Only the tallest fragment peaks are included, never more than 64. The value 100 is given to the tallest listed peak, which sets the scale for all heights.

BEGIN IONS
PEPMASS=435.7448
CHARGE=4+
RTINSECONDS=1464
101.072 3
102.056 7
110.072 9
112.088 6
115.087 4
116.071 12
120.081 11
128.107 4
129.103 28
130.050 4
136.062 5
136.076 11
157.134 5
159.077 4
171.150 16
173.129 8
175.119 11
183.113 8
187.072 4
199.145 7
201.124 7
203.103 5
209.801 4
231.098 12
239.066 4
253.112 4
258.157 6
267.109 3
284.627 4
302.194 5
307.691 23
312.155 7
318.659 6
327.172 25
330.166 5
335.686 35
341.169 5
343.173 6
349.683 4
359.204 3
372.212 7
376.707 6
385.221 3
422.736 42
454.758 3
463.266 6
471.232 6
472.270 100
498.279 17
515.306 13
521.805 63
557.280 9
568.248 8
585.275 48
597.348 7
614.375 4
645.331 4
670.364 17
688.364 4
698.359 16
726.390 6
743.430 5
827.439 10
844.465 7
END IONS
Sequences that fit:
- GERQNIVVTEVPRSR | firm
Mods: none
Elemental formula: C72H126N26O24
Precursor mass error: +3.6 ppm
Backbone bonds with an ion: 11 of 14
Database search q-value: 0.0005
Peptide ends: one end was not made by the enzyme
Ions assigned: 472.270 [y8 2+] | 521.805 [y9 2+] | 585.275 [b5] | 422.736 [y7 2+] | 307.691 [y5 2+] | 498.279 [y4-NH3] | 670.364 [a6] | 698.359 [b6] | 171.150 [int VV-CO] | 515.306 [y4] | 231.098 [int TE] | 175.119 [y1] | 827.439 [y7-NH3] | 557.280 [a5] | 568.248 [b5-NH3] | 183.113 [int VT-H2O] | 173.129 [int VT-CO] | 102.056 [Imm-E] | 844.465 [y7] | 372.212 [y6 2+] | 201.124 [int VT] | 312.155 [int VTE-H2O] | 199.145 [int VV] | 597.348 [y5-NH3] | 112.088 [Imm-R-NH3] | 471.232 [b4] | 258.157 [y4 2+] | 726.390 [y6-NH3] | 463.266 [y8-H2O 2+] | 343.173 [b3] | 341.169 [b6-NH3 2+] | 203.103 [int TE-CO] | 330.166 [int VTE] | 284.627 [b5-NH3 2+] | 159.077 [a2] | 614.375 [y5] | 349.683 [b6 2+] | 187.072 [b2] | 101.072 [Imm-Q]

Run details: The biological source of the sample is Macrostomum lignano. Sample conditions: strain: DV1; material: tail tissue; extract: deglycosylated. The digest was prepared with Lys-N. Instrument: Q Exactive (fragmentation by HCD).